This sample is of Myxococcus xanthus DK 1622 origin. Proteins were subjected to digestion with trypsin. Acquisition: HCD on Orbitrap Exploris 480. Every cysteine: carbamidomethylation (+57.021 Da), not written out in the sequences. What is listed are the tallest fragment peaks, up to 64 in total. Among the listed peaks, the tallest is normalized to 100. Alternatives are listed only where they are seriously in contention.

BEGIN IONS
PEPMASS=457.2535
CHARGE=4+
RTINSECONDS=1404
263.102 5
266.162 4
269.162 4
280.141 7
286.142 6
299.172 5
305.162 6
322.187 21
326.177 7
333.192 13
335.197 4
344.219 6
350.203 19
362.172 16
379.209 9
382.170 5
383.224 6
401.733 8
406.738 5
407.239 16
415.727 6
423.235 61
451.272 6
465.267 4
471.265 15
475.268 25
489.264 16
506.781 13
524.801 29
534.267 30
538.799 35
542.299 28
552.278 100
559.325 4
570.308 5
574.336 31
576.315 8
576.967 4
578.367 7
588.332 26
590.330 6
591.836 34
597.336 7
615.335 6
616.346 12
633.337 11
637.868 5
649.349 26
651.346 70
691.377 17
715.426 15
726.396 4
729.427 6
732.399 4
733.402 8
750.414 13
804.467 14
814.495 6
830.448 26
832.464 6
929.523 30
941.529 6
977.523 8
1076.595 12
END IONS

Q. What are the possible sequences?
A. VFDVHKPGPVVVETFR (99%)

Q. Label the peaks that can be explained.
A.
263.102,int(FD)
266.162,int(HK)
305.162,y(2)-NH3
322.187,y(2)
326.177,y(5)^2
362.172,b(3)
423.235,y(3)
489.264,b(9)^2
534.267,y(4)-H2O
538.799,b(10)^2
542.299,y(10)-NH3^2
552.278,y(4)
576.315,y(15)^3
588.332,b(11)^2
633.337,y(5)-H2O
637.868,b(12)^2
651.346,y(5)
726.396,b(6)
732.399,y(6)-H2O
750.414,y(6)
832.464,y(7)-NH3
977.523,b(9)
1076.595,b(10)
Another precursor seems to contribute: ADVAAHITGTVWK, 3+, precursor 456.91. Ions: b(3) 286.142, y(2) 333.192, y(5) 590.330, y(6) 691.377, y(7) 804.467